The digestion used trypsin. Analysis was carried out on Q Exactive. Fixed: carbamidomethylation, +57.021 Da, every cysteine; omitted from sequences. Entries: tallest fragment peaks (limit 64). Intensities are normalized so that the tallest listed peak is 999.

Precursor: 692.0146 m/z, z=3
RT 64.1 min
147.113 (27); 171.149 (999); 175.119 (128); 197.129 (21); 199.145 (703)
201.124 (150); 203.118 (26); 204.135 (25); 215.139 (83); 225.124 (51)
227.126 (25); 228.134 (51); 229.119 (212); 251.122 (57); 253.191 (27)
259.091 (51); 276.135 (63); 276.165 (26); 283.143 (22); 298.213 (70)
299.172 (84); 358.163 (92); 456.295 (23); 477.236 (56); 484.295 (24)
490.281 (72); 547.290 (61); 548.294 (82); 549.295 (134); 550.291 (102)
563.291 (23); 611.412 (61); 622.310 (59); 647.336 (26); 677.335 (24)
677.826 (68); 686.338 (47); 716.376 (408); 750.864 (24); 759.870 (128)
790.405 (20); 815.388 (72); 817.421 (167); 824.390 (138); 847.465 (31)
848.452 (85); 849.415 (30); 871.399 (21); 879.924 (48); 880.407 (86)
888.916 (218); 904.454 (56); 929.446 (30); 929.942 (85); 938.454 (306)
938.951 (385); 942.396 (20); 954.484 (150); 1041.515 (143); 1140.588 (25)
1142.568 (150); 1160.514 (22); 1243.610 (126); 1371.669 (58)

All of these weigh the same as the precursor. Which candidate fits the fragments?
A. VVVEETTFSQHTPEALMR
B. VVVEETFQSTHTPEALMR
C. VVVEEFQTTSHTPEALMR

It's C: VVVEEFQTTSHTPEALMR. Tally of matched b and y ions: 11 for A, 12 for B and 17 for C.

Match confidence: confident, 99%
Fragment annotation:
- 175.119: y1
- 490.281: y4
- 716.376: y6
- 817.421: y7
- 954.484: y8
- 1041.515: y9
- 1142.568: y10
- 1243.610: y11
- 622.310: y11^2+
- 1371.669: y12
- 686.338: y12^2+
- 759.870: y13^2+
- 824.390: y14^2+
- 888.916: y15^2+
- 938.454: y16^2+
- 199.145: b2
- 298.213: b3
- 677.335: y12-H2O^2+
- 677.826: y12-NH3^2+
- 750.864: y13-H2O^2+
- 815.388: y14-H2O^2+
- 880.407: y15-NH3^2+
- 929.446: y16-H2O^2+
- 929.942: y16-NH3^2+
- 171.149: a2
- 201.124: internal-VE-CO
- 229.119: internal-VE
- 259.091: internal-EE
- 276.135: internal-FQ
- 358.163: internal-VEE
- 938.951: y16^2+ isotope